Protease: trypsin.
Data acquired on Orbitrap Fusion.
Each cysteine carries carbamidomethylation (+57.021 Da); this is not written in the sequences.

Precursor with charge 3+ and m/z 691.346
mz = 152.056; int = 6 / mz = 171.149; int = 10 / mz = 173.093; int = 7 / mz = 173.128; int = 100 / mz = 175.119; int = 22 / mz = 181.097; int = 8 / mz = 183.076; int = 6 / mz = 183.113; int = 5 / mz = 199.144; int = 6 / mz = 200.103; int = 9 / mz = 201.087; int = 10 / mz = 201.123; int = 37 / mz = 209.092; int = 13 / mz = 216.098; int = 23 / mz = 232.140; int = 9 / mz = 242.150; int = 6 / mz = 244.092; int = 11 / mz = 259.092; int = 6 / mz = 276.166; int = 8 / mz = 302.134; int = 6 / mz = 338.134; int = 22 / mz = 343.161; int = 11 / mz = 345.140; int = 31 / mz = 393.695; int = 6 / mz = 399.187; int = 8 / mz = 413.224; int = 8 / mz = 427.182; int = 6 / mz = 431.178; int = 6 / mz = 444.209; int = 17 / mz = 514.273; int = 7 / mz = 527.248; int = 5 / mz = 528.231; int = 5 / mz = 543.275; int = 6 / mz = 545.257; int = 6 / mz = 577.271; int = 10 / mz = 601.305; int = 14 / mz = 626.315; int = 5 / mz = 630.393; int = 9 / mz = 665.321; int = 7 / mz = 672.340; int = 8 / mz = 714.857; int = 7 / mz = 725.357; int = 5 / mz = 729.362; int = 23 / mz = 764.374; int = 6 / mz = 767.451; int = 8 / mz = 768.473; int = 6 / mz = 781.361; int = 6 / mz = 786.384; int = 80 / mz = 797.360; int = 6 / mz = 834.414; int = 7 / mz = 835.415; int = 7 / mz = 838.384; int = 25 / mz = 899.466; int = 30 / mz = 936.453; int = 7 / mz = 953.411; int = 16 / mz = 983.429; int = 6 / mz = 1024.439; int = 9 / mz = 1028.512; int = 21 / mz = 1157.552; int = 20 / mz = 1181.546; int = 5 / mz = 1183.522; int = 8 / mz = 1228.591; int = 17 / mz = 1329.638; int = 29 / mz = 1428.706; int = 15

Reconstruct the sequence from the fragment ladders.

The neutral mass is 2071.016 Da for the 3+ precursor at m/z 691.346.

The y series goes from the C-terminus, and its starting value is water plus a proton (19.018):
y1 175.119: +156.101 = R
y2 276.166: +101.047 = T
y3 413.224: +137.058 = H
y4 514.273: +101.049 = T
y5 601.305: +87.032 = S
y6 672.340: +71.035 = A
y7 729.362: +57.022 = G
y8 786.384: +57.022 = G
y9 899.466: +113.082 = L/I
y10 1028.512: +129.046 = E
y11 1157.552: +129.040 = E
y12 1228.591: +71.039 = A
y13 1329.638: +101.047 = T
y14 1428.706: +99.068 = V
The whole peptide (MH+) lies 643.32 above the last y ion, matching an unresolved gap

We read the b series from the N-terminus, starting from a proton (1.007):
b2 201.123: +200.116 = tentatively L/I + S, or T + V, order unknown
b(n) 545.257: +344.134 = an unresolved gap

From b 545.257, y 1428.706 and the neutral mass: 99.07 = V

What the steps support is [200.116][344.134]VVTAEELGGASTHTR; they leave the rest open. L is written for L/I.

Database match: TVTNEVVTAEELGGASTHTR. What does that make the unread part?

200.116 Da is TV, whose residues add up to 200.116.
344.134 Da is TNE, whose residues add up to 344.133.
Calculated mass 2071.018 Da; observed 2071.016 Da.

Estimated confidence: secure, 99%
Annotated peaks: y1 = 175.119; y2 = 276.166; y3 = 413.224; y4 = 514.273; y5 = 601.305; y6 = 672.340; y7 = 729.362; y8 = 786.384; y8^2+ = 393.695; y9 = 899.466; y10 = 1028.512; y11 = 1157.552; y12 = 1228.591; y13 = 1329.638; y13^2+ = 665.321; y14 = 1428.706; y14^2+ = 714.857; y18^2+ = 936.453; b2 = 201.123; b5 = 545.257; b2-H2O = 183.113; b4-NH3 = 399.187; b5-H2O = 527.248; b5-NH3 = 528.231; b6-H2O = 626.315; a2 = 173.128; internal VV-CO = 171.149; internal TA = 173.093; internal AE-H2O = 183.076; internal VV = 199.144; internal AE = 201.087; internal TN = 216.098; internal NE = 244.092; internal EE = 259.092; internal TAE = 302.134; internal NEV = 343.161; internal TNE = 345.140; internal TAEE = 431.178; internal VTNE = 444.209
Apparently also in the isolation window: EPEADGGFSWER (2+), giving b4 = 427.182; y4 = 577.271; y6 = 781.361; y7 = 838.384; y8 = 953.411